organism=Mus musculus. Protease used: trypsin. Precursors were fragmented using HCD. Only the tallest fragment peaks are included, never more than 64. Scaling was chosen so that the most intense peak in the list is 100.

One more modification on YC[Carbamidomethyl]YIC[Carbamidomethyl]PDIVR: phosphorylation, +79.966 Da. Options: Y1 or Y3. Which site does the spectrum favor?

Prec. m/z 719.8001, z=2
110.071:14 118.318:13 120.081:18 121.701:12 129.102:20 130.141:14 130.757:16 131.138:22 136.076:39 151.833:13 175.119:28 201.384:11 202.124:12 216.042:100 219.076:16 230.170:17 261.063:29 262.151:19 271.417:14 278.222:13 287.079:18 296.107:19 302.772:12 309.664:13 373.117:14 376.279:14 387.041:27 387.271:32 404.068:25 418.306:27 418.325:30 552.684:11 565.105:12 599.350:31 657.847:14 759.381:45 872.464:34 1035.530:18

For b2+ at 404.068 and y8+ at 1035.530, Y1 gives a match and placement on Y3 gives none. Modification site Y1, peptide Y[Phospho]C[Carbamidomethyl]YIC[Carbamidomethyl]PDIVR.

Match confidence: almost certain, 99%
Explained peaks: {"136.076": "immonium Y", "175.119": "y1+", "216.042": "a1+", "373.117": "internal-C[Carbamidomethyl]PD", "387.271": "y3+", "404.068": "b2+", "599.350": "y5+", "759.381": "y6+", "872.464": "y7+", "1035.530": "y8+"}